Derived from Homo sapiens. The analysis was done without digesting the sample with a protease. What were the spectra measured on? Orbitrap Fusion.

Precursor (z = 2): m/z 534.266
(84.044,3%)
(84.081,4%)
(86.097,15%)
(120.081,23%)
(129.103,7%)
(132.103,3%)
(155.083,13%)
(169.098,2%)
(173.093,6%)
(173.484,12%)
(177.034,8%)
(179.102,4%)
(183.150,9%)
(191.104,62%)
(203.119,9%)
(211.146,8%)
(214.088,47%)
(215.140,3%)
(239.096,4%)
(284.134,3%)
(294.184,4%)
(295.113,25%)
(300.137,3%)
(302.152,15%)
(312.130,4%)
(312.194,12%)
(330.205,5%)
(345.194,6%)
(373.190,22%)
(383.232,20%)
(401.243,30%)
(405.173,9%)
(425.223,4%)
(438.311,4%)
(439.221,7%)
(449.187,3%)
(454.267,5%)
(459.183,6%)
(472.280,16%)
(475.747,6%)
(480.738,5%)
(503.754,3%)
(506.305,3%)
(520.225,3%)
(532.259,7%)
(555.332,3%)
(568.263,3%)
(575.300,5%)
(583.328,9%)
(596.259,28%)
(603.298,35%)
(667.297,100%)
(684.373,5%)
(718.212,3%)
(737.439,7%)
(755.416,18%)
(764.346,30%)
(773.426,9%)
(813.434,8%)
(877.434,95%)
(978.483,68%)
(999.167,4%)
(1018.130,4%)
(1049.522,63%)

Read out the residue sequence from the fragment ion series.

Given a precursor m/z of 534.266 and a charge of 2+, the neutral mass equals 1066.517 Da.

y series read C-terminus first; origin at water plus a proton (19.018):
y2 191.104: +172.086 = a gap consistent with A + T
y4 401.243: +210.139 = a gap consistent with L/I + P
y5 472.280: +71.037 = A
y ion 773.426: +301.146 = a stretch of undetermined residues
Remaining mass between the last y ion and MH+: 294.10 = a gap consistent with F + M(+15.99), or M + Y

Stepping through the b ions from the N-terminus, beginning from a proton (1.007):
b2 295.113: +294.106 = a gap consistent with F + M(+15.99), or M + Y
b4 449.187: +154.074 = a gap consistent with G + P
b5 596.259: +147.072 = F
b6 667.297: +71.038 = A
b7 764.346: +97.049 = P
b8 877.434: +113.088 = L/I
b9 978.483: +101.049 = T
Taking water and the last b ion from MH+ leaves 71.03 = A

From these steps alone: [gap 294.106][gap 154.074]FAPLTA. L = Leu or Ile.

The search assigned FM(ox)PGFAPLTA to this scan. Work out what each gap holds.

FM(ox) weighs 294.104, for the gap of 294.106.
PG weighs 154.074, for the gap of 154.074.
The whole peptide comes to 1066.516 Da, against 1066.517 measured.

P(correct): 0.99
Interpreted peaks: 191.104: y_2 +TA, 401.243: y_4 +PL, 472.280: y_5 +A, 773.426: y_8 +PGF, 295.113: b_2 +FM(ox), 449.187: b_4 +PG, 596.259: b_5 +F, 667.297: b_6 +A, 764.346: b_7 +P, 877.434: b_8 +L, 978.483: b_9 +T, 173.093: y_2-H2O, 383.232: y_4-H2O, 454.267: y_5-H2O, 755.416: y_8-H2O, 532.259: b_5-CH4SO, 603.298: b_6-CH4SO, 813.434: b_8-CH4SO, 568.263: a_5, 155.083: PG internal, 169.098: AP internal, 183.150: PL-CO internal, 211.146: PL internal, 215.140: LT internal, 294.184: PLT-H2O internal, 302.152: PGF internal, 312.194: PLT internal, 373.190: PGFA internal, 583.328: PGFAPL internal, 86.097: imm(L/I), 120.081: imm(F)